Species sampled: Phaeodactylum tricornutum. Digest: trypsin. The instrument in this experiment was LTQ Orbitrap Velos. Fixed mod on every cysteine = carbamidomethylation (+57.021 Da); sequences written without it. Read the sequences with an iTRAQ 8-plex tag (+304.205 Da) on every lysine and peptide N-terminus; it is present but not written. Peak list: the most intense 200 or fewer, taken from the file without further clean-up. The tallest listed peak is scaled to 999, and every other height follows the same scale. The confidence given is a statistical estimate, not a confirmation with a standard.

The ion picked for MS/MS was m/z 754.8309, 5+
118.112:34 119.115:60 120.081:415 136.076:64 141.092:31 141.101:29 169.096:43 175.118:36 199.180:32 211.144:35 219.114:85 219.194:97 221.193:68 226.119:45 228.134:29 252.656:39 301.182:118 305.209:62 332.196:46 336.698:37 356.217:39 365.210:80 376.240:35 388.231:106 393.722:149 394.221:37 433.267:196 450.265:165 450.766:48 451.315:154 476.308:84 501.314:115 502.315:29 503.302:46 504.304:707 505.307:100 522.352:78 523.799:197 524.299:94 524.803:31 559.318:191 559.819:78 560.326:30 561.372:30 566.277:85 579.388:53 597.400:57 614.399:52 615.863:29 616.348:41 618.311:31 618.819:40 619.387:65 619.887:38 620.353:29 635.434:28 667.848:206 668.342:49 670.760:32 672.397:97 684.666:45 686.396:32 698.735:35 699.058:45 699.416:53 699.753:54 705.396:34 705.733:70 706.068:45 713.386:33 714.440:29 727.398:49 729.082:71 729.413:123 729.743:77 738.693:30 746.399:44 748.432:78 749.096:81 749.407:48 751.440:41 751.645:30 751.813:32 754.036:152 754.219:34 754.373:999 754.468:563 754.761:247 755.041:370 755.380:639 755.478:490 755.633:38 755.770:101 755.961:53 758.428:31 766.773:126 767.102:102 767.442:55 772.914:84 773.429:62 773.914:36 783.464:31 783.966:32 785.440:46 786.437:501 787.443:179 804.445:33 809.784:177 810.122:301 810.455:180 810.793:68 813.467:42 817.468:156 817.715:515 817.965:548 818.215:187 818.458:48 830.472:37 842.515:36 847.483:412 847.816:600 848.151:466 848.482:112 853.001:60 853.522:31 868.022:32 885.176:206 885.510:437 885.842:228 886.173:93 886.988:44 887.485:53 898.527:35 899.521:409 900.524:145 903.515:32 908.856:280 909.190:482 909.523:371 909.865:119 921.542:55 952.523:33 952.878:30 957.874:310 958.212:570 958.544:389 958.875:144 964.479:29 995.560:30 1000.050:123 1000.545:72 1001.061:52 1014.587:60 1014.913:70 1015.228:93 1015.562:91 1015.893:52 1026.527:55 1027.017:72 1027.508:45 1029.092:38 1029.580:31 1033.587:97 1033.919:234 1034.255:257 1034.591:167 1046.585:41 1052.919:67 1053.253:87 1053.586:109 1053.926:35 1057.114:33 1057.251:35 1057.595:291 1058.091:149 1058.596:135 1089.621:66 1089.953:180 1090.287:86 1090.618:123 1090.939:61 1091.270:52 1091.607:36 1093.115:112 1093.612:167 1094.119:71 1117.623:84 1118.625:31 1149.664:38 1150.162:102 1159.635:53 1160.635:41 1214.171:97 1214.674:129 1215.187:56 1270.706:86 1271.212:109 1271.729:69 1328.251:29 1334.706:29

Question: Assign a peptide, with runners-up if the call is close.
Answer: AGAPAGGLFAILELAGSQHKITTDDLLIVNR, probability 99%

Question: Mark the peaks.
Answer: 504.304 -> b3, 847.816 -> y20+++ isotope, 958.212 -> y23+++ isotope, 786.437 -> b7, 909.190 -> y22+++ isotope, 848.151 -> y20+++ 2nd isotope, 885.510 -> y21+++ isotope, 847.483 -> y20+++, 899.521 -> b8, 958.544 -> y23+++ 2nd isotope, 909.523 -> y22+++ 2nd isotope, 957.874 -> y23+++, 810.122 -> y19+++ isotope, 1057.595 -> y16++, 908.856 -> y22+++, 885.842 -> y21+++ 2nd isotope, 885.176 -> y21+++, 433.267 -> b2, 810.455 -> y19+++ 2nd isotope, 1089.953 -> y28+++ isotope, 787.443 -> b7 isotope, 809.784 -> y19+++, 1093.612 -> y17++ isotope, 1058.091 -> y16++ isotope, 900.524 -> b8 isotope, 958.875 -> y23+++ 3rd isotope, 1058.596 -> y16++ 2nd isotope, 1214.674 -> y19++ isotope, 766.773 -> y18+++, 1090.618 -> y28+++ 3rd isotope, 729.413 -> b6, 909.865 -> y22+++ 3rd isotope, 501.314 -> y4, 848.482 -> y20+++ 3rd isotope, 1093.115 -> y17++, 1271.212 -> y20++ isotope, 1053.586 -> b26+++ 2nd isotope, 388.231 -> y3, 1150.162 -> y18++ isotope, 767.102 -> y18+++ isotope, 505.307 -> b3 isotope, 1033.587 -> b19++, 672.397 -> b5, 1214.171 -> y19++, 1015.228 -> b25+++, 886.173 -> y21+++ 3rd isotope, 1015.562 -> b25+++ isotope, 1053.253 -> b26+++ isotope, 1270.706 -> y20++, 1090.287 -> y28+++ 2nd isotope, 219.114 -> internal FA, 476.308 -> a3, 1117.623 -> b10, 1094.119 -> y17++ 2nd isotope, 729.082 -> y17+++, 1014.913 -> y25+++ isotope, 705.733 -> y16+++ isotope, 810.793 -> y19+++ 3rd isotope, 1052.919 -> b26+++, 1089.621 -> y28+++, 853.001 -> y12++, 1014.587 -> y25+++, 119.115 -> reporter, 921.542 -> y13++, 767.442 -> y18+++ 2nd isotope, 1159.635 -> y10, 614.399 -> y5, 1015.893 -> b25+++ 2nd isotope, 332.196 -> internal LFA, 226.119 -> internal GAP, 706.068 -> y16+++ 2nd isotope, 169.096 -> internal AP, 751.440 -> prec-NH3^5, 1160.635 -> y10 isotope, 1046.585 -> b9, 356.217 -> internal ILE, 1029.092 -> y15++, 1149.664 -> y18++, 842.515 -> y7, 175.118 -> y1, 1053.926 -> b26+++ 3rd isotope, 1057.251 -> y27+++, 118.112 -> reporter, 705.396 -> y16+++, 686.396 -> y15+++, 1118.625 -> b10 isotope, 751.645 -> prec-NH3^5 isotope, 995.560 -> y24+++, 228.134 -> internal GGL, 141.101 -> internal AP-CO, 502.315 -> y4 isotope